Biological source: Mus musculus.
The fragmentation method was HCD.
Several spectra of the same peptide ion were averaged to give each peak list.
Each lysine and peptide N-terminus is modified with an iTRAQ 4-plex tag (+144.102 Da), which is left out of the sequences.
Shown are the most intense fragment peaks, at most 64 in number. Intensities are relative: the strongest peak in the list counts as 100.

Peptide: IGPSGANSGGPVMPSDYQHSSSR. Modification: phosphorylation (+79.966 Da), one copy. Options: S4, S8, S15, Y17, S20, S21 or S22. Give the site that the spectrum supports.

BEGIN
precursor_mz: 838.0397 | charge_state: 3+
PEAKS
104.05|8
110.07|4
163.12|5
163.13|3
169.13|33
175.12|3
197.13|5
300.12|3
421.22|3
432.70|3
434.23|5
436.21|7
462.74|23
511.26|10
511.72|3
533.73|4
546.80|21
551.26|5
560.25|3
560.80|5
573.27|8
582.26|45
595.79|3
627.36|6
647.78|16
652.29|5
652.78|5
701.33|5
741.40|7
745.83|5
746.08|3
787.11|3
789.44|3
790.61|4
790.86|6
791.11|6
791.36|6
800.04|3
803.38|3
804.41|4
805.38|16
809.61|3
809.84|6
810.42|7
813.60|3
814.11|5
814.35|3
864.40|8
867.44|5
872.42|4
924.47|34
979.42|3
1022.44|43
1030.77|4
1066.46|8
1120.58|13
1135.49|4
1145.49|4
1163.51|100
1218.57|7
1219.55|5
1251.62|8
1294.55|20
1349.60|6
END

Modified at S8: IGPSGANS(ph)GGPVMPSDYQHSSSR. S8 accounts for b6+ at 627.36 and b7+ at 741.40, which S4 cannot do. The site that agrees with y10++ at 582.26, b10+ at 1022.44 and y10+ at 1163.51 is S8 and not S15. y10++ at 582.26, b10+ at 1022.44 and y10+ at 1163.51: consistent with S8, not with Y17.

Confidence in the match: 0.99
What each peak is:
m/z 104.05: imm M
m/z 110.07: imm H
m/z 169.13: internal-PV-CO
m/z 175.12: y1+
m/z 197.13: internal-PV
m/z 300.12: internal-PSD
m/z 432.70: y7++
m/z 436.21: y4+
m/z 533.73: y9++
m/z 573.27: y5+
m/z 582.26: y10++
m/z 627.36: b6+
m/z 647.78: y11++
m/z 701.33: y6+
m/z 741.40: b7+
m/z 745.83: y13++
m/z 805.38: parent-H3PO4+++
m/z 810.42: b8-H3PO4+
m/z 864.40: y7+
m/z 867.44: b9-H3PO4+
m/z 924.47: b10-H3PO4+
m/z 979.42: y8+
m/z 1022.44: b10+
m/z 1066.46: y9+
m/z 1120.58: b12-H3PO4+
m/z 1145.49: y10-H2O+
m/z 1163.51: y10+
m/z 1218.57: b12+
m/z 1219.55: b12+ isotope
m/z 1251.62: b13-H3PO4+
m/z 1294.55: y11+
m/z 1349.60: b13+